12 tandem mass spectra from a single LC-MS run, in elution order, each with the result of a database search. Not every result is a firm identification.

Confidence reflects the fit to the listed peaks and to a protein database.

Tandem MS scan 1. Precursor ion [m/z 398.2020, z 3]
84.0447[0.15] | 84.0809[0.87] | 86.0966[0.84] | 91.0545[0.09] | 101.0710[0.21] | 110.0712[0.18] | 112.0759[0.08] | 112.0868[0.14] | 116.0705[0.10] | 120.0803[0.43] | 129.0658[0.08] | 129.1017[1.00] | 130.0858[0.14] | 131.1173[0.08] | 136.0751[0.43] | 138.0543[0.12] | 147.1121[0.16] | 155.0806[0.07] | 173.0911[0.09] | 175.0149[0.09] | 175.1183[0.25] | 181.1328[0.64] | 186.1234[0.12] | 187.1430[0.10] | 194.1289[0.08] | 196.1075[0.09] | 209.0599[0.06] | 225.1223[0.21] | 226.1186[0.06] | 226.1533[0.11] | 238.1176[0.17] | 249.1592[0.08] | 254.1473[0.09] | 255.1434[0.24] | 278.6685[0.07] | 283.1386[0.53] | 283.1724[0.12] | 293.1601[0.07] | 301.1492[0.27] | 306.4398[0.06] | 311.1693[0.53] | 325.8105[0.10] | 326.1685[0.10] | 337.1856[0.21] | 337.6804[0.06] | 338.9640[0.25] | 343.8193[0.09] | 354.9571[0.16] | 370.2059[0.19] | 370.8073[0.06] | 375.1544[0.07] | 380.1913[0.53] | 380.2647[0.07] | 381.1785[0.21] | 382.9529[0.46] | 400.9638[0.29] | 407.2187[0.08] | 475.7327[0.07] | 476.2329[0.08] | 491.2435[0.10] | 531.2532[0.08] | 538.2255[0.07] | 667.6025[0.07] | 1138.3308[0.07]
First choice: no confident match

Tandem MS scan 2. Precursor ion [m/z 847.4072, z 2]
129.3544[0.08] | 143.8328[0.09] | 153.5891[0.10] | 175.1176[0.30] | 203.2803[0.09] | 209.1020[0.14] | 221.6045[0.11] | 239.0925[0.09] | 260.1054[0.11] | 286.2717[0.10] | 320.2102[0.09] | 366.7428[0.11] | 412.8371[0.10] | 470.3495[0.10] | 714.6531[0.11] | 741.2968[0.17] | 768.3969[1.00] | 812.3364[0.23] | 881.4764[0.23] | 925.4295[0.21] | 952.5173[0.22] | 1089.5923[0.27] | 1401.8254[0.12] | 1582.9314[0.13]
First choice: unassigned

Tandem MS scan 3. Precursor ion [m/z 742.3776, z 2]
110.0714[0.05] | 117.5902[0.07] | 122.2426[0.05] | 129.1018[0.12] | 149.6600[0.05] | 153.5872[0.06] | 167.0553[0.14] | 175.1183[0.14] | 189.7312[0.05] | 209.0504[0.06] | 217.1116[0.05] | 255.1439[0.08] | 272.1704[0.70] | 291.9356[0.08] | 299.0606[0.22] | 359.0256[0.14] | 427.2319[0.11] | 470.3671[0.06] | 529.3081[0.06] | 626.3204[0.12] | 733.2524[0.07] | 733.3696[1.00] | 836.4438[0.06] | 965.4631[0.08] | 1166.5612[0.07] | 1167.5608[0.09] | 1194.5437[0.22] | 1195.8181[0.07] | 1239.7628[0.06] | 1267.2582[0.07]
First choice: unassigned

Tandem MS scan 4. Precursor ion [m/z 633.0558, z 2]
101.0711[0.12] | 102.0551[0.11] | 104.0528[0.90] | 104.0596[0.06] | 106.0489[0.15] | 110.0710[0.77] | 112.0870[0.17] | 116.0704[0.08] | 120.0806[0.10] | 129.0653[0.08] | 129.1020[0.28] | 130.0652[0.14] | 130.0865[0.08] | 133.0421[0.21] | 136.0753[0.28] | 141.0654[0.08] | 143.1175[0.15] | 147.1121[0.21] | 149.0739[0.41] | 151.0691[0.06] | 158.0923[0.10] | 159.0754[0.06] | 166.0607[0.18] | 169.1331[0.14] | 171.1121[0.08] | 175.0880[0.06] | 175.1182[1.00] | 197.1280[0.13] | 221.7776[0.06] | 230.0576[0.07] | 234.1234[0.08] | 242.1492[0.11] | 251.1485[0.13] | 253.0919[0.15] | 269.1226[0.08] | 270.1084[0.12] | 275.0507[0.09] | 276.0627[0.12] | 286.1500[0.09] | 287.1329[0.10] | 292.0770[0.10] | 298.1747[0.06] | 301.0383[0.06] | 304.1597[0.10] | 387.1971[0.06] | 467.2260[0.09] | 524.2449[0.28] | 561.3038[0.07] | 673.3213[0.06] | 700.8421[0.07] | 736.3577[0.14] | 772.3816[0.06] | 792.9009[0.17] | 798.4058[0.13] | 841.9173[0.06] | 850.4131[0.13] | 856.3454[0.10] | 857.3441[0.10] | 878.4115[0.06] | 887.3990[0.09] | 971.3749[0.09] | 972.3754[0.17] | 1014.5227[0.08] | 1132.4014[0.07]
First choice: not identified

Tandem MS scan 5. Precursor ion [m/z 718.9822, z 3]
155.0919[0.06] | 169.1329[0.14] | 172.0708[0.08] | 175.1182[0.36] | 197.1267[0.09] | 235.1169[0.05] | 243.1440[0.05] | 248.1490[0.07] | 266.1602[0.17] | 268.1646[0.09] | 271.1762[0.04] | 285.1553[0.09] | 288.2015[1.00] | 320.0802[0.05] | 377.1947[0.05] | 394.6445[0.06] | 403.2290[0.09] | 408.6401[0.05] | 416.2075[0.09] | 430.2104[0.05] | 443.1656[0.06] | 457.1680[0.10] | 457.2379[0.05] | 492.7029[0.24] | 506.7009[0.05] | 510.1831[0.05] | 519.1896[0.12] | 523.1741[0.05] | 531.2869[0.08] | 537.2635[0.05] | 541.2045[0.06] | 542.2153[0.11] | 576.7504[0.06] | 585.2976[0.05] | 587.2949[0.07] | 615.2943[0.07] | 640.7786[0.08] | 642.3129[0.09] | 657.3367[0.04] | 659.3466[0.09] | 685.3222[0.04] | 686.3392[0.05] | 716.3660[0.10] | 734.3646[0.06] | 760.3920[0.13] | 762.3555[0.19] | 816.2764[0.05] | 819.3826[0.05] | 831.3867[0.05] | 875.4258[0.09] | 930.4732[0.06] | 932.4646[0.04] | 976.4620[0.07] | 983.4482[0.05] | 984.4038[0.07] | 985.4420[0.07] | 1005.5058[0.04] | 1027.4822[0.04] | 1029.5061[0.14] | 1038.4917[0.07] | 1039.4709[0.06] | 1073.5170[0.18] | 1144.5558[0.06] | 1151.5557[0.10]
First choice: not identified

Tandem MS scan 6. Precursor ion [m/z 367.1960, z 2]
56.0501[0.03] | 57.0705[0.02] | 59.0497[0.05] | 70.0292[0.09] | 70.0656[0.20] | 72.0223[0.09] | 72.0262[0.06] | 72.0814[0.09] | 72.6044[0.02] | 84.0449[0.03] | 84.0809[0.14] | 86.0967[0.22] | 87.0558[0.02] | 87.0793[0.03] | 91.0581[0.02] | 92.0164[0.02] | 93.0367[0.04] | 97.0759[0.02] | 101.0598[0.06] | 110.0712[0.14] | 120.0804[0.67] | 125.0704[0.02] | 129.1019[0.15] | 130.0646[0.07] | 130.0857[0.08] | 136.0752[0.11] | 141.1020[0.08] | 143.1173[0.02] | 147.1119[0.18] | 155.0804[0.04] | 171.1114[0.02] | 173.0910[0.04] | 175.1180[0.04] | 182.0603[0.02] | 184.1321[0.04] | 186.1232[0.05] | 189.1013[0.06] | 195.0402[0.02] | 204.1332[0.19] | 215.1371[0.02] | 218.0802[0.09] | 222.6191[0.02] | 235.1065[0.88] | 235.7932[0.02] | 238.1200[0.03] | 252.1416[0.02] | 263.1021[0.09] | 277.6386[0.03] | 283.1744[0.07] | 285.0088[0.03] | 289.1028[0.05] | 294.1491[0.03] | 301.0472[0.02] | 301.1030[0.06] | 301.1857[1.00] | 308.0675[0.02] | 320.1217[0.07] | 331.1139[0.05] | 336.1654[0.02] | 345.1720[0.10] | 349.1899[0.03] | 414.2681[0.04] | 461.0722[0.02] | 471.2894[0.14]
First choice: no reliable match

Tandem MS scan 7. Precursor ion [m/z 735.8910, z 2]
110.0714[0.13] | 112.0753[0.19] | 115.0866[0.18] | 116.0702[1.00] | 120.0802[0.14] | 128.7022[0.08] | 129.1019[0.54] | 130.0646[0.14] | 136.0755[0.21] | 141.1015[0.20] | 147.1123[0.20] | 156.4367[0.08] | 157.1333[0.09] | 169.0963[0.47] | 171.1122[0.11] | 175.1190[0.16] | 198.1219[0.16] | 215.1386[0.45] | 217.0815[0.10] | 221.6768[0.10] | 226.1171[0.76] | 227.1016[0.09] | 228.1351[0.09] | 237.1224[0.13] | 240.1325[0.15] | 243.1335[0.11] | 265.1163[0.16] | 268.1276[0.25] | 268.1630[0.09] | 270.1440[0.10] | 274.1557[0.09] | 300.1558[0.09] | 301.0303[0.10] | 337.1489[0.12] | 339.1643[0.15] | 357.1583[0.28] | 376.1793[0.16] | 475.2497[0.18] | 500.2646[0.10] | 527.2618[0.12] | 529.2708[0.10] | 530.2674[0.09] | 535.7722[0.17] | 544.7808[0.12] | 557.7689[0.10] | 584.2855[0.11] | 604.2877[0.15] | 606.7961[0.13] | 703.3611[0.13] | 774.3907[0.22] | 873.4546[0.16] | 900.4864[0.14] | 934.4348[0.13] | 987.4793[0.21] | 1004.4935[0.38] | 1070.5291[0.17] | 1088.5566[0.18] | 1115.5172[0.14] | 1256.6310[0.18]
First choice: KTSLTNLNDTPAVP (uncertain, 60%)
Peak identities:
116.0702 → y1
215.1386 → y2
1088.5566 → b10
535.7722 → b10-H2O++
544.7808 → b10++
270.1440 → TPA internal
300.1558 → b3-NH3
268.1630 → y3-H2O
Further peaks fit a co-eluting peptide: IEPQMVAVEVNDK/2 at m/z 736.37, with y1 147.1123, b2 243.1335, y3 376.1793, y4 475.2497, y5 604.2877, y6 703.3611

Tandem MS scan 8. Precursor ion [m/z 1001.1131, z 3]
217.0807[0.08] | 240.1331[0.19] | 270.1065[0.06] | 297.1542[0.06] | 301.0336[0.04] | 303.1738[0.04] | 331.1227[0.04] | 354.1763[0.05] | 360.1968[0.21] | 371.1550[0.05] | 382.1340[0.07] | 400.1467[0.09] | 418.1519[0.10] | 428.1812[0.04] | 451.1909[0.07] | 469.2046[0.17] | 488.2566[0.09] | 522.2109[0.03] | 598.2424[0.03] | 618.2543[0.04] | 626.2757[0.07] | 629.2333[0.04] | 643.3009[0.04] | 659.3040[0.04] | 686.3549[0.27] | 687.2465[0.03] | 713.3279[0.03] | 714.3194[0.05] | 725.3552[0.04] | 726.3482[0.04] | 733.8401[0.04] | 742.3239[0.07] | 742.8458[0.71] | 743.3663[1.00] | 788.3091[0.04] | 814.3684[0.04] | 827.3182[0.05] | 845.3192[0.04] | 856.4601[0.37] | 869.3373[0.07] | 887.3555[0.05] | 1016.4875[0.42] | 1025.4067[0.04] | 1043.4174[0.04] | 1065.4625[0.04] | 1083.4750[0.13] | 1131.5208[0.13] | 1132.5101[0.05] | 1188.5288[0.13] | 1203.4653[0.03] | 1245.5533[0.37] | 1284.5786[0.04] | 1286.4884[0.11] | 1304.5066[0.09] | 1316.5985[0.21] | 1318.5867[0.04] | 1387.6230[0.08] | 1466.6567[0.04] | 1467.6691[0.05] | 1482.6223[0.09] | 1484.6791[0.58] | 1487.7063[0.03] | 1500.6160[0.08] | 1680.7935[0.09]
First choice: no reliable match

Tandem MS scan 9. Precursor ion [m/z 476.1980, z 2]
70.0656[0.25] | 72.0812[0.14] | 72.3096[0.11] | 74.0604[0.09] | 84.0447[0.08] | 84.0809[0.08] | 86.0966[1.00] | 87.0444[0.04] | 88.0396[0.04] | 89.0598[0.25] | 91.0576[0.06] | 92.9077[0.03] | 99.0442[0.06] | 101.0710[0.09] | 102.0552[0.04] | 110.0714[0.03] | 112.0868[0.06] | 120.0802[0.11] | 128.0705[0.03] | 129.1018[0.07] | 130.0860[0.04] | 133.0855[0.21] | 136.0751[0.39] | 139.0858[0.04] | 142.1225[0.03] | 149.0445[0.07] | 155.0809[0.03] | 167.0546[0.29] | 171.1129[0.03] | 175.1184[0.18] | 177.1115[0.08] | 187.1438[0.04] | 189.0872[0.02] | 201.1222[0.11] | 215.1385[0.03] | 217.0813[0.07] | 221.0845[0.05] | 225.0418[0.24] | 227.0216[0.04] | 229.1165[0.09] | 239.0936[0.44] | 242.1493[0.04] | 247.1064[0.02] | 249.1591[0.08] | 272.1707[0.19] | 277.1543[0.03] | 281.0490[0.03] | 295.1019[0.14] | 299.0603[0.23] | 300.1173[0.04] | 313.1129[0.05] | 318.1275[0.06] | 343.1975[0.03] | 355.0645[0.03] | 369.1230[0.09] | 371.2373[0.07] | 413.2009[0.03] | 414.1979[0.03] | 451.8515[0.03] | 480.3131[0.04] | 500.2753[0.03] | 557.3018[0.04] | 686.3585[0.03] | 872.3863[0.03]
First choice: unassigned

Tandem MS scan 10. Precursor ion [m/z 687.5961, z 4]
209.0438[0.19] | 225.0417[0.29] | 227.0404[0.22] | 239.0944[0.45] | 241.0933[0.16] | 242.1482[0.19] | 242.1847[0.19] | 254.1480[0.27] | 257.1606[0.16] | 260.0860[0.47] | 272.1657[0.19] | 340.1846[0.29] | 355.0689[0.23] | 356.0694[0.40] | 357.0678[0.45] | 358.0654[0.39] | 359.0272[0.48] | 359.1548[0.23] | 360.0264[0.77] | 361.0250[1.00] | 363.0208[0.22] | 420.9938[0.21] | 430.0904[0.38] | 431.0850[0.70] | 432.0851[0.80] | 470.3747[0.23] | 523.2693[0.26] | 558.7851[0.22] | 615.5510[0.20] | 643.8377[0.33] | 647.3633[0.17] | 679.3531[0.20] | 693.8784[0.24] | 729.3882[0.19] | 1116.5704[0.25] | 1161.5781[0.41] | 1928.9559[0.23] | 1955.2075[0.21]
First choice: not identified

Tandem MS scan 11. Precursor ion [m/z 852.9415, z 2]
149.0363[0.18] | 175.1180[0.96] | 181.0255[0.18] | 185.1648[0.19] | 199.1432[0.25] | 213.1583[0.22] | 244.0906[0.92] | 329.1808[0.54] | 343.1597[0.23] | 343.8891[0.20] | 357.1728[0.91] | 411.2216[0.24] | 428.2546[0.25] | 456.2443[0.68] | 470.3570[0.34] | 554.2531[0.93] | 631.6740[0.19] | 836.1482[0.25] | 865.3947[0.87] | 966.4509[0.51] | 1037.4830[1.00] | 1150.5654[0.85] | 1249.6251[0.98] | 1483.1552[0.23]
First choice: unknown

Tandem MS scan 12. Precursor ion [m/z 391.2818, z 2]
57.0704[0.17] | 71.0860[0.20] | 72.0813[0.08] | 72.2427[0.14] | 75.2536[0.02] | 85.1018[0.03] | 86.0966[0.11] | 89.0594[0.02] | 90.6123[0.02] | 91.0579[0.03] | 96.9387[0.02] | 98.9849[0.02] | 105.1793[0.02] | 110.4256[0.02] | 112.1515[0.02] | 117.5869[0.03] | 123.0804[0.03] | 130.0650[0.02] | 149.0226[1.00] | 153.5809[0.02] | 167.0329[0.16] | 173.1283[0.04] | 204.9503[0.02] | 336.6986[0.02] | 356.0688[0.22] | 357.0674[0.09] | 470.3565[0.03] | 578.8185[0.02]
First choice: unassigned

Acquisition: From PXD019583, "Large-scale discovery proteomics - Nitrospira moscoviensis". Species sampled: Nitrospira moscoviensis. Sample conditions: run type: fraction series; strain: M-1; genome: NZ_CP011801.1; material: cells; medium: NOB mineral salts medium with nitrite; setting: membrane bioreactor, steady state; extract: soluble protein fraction, high pH reversed-phase fractionated; fraction: high pH fraction 3. Peptides were produced with trypsin as the protease. Data were collected on Q Exactive.